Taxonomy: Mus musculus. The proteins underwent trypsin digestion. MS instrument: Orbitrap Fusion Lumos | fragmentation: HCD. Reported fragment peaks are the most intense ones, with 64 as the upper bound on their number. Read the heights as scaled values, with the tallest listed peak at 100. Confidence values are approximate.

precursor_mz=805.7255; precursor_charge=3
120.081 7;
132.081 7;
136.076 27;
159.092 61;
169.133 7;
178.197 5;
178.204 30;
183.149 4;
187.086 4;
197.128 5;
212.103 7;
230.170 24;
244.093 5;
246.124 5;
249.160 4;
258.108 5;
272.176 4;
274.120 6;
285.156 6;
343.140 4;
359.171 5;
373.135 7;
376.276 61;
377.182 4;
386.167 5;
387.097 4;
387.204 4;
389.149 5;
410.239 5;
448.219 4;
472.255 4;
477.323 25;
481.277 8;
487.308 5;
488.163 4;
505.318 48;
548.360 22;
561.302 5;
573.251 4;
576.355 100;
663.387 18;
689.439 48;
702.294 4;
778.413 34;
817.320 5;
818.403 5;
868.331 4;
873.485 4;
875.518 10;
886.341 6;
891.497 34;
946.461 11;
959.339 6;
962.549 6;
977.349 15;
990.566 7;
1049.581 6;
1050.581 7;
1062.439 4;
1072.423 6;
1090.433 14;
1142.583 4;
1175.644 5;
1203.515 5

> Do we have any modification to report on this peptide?
Yes - carbamidomethylation on C8 and a TMT 6/10/11-plex tag on K18.

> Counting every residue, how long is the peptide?
The peptide is 18 residues long.

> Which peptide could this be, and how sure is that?
#1 LSEDQEDC(cam)ILYSSWLAEK(tmt) - secure, 99%

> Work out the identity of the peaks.
imm. Y 136.076 | imm. W 159.092 | tag ion 230.170 | internal DQ 244.093 | internal QE 258.108 | internal C(cam)I 274.120 | internal EDQ 373.135 | y1 376.276 | internal C(cam)IL 387.204 | internal DC(cam)I 389.149 | y2-H2O 487.308 | internal DQED 488.163 | y2 505.318 | b5 573.251 | y3 576.355 | y4 689.439 | b6 702.294 | b7 817.320 | y5 875.518 | b8-H2O 959.339 | y6 962.549 | b8 977.349 | y7 1049.581 | y7 13C 1050.581 | a9 1062.439 | b9-H2O 1072.423 | b9 1090.433 | b10 1203.515

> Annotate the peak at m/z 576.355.
It is y3 at m/z 576.355: the last 3 residues (AEK), charge 1+.